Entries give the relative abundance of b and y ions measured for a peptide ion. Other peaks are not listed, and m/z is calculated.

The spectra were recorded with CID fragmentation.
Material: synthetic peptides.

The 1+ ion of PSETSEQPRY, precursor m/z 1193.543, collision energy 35
338.182 20 y2
415.182 30 b4
435.235 160 y3
563.294 450 y4
631.257 30 b6
692.336 80 y5
759.316 210 b7
779.368 100 y6
856.368 30 b8
880.416 999 y7
1009.458 100 y8
1012.469 420 b9
1096.491 80 y9

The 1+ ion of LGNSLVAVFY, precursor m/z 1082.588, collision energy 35
372.188 22 b4
485.272 43 b5
584.340 195 b6
598.324 65 y5
655.377 217 b7
754.446 999 b8
901.514 934 b9

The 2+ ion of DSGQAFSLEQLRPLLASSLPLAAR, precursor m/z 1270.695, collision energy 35
527.330 68 y5
640.414 45 y6
727.446 23 y7
803.494 136 y15^2
814.478 45 y8
885.515 68 y9
924.557 45 y17^2
998.599 45 y10
1041.607 45 y19^2
1141.155 23 y21^2
1169.666 91 y22^2
1208.736 409 y12
1213.182 999 y23^2
1332.654 91 b12
1900.976 23 b18

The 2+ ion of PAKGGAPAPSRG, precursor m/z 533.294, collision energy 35
169.097 30 b2
297.192 160 b3
354.214 120 b4
385.201 30 y9^2
411.235 30 b5
416.225 100 y4
449.249 849 y10^2
482.272 569 b6
484.767 190 y11^2
487.262 30 y5
495.778 40 b11^2
579.325 20 b7
584.315 999 y6
650.362 70 b8
655.352 70 y7
712.374 190 y8
769.395 759 y9
897.490 60 y10
968.527 10 y11

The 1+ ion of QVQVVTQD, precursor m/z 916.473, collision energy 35
356.193 70 b3
363.151 40 y3
455.261 260 b4
462.219 20 y4
554.330 999 b5
561.288 90 y5
655.377 270 b6
689.346 120 y6
783.436 390 b7
788.415 90 y7

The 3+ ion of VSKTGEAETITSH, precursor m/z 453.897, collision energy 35
156.077 171 y1
187.108 228 b2
229.124 86 y4^2
243.109 171 y2
279.648 342 y5^2
301.661 57 b6^2
315.203 86 b3
337.179 200 b7^2
344.156 999 y3
379.688 143 y7^2
401.701 771 b8^2
416.250 314 b4
444.209 514 y8^2
508.767 228 b10^2
523.243 57 y10^2
558.288 799 y5
559.290 371 b11^2
587.291 799 y11^2
602.314 285 b6
630.807 628 y12^2
673.352 171 b7
687.331 114 y6
758.368 57 y7
802.394 228 b8
903.442 57 b9

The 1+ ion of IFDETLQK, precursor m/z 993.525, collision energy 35
376.187 250 b3
388.255 360 y3
489.303 769 y4
505.229 170 b4
606.277 589 b5
618.346 999 y5
719.361 629 b6
733.373 500 y6
847.420 509 b7
880.441 150 y7

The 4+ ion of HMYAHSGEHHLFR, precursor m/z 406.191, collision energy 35
175.119 40 y1
252.107 10 b4^2
269.107 110 b2
286.669 999 y4^2
299.156 20 y7^3
320.637 250 b5^2
322.187 230 y2
328.167 60 y8^3
350.812 30 b9^3
355.198 480 y5^2
364.153 80 b6^2
373.853 110 y9^3
392.663 60 b7^2
396.498 220 b10^3
397.532 260 y10^3
432.170 30 b3
434.193 90 b11^3
435.271 440 y3
448.230 270 y7^2
451.886 70 y11^3
457.185 260 b8^2
483.216 40 b12^3
491.746 629 y8^2
495.567 250 y12^3
503.207 270 b4
525.714 529 b9^2
560.276 40 y9^2
572.330 100 y4
594.244 50 b10^2
595.794 30 y10^2
640.266 10 b5
895.453 20 y7
913.362 40 b8

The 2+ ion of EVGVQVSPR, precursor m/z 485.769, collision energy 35
175.119 30 y1
229.118 80 b2
272.172 280 y2
286.140 30 b3
293.669 60 y5^2
343.203 20 y6^2
359.204 989 y3
371.714 90 y7^2
385.208 100 b4
458.272 529 y4
513.267 60 b5
586.331 999 y5
612.335 90 b6
685.399 10 y6
699.367 40 b7
742.421 360 y7

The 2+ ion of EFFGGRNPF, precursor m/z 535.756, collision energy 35
166.086 120 y1
263.139 599 y2
267.145 30 y4^2
277.118 240 b2
324.167 50 y6^2
347.669 10 b6^2
377.182 160 y3
397.701 959 y7^2
404.690 20 b7^2
424.187 90 b3
453.217 210 b8^2
471.235 90 y8^2
481.208 60 b4
590.305 330 y5
647.326 999 y6
694.331 90 b6
794.394 529 y7
808.374 130 b7
905.426 40 b8
941.463 10 y8

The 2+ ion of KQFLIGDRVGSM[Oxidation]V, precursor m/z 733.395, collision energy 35
257.161 36 b2
352.154 36 y3
404.229 71 b3
409.175 36 y4
508.244 71 y5
517.313 143 b4
529.311 36 b9^2
601.338 71 b11^2
630.397 392 b5
664.345 392 y6
669.348 250 y12^2
674.856 357 b12^2
687.419 71 b6
779.372 143 y7
802.446 285 b7
836.393 999 y8
949.477 535 y9
958.547 107 b8
1057.615 143 b9
1062.561 285 y10
1114.637 71 b10
1209.630 535 y11
1337.688 143 y12

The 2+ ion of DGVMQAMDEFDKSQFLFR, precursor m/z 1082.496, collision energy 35
322.187 20 y2
403.165 20 b4
435.271 40 y3
531.223 20 b5
582.340 90 y4
602.260 60 b6
658.835 20 y10^2
710.398 90 y5
716.349 20 y11^2
733.301 40 b7
781.869 20 y12^2
797.430 320 y6
817.388 110 y13^2
848.328 60 b8
865.363 20 b15^2
881.417 110 y14^2
925.525 539 y7
946.937 460 y15^2
977.370 60 b9
995.440 10 b17^2
996.471 70 y16^2
1024.982 999 y17^2
1040.552 200 y8
1124.439 50 b10
1187.621 220 y9
1239.466 90 b11
1316.663 330 y10
1367.561 20 b12
1431.690 280 y11
1454.593 20 b13
1562.731 220 y12
1582.651 20 b14
1633.768 180 y13
1729.720 10 b15
1761.827 20 y14
1842.804 10 b16
1892.867 20 y15
1989.872 20 b17
1991.935 10 y16

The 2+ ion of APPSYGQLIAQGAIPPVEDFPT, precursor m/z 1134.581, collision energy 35
901.430 999 y8
927.493 50 b9
998.531 20 b10
1014.514 30 y9
1254.648 20 b13
1270.631 10 y12
1341.668 40 y13
1367.732 859 b14

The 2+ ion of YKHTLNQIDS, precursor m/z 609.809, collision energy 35
221.077 30 y2
292.166 60 b2
429.224 20 b3
443.233 30 b7^2
462.219 10 y4
499.775 370 b8^2
530.272 40 b4
557.288 999 b9^2
576.262 50 y5
643.356 70 b5
689.346 30 y6
757.399 40 b6
790.394 20 y7
885.458 50 b7
927.453 110 y8
998.542 40 b8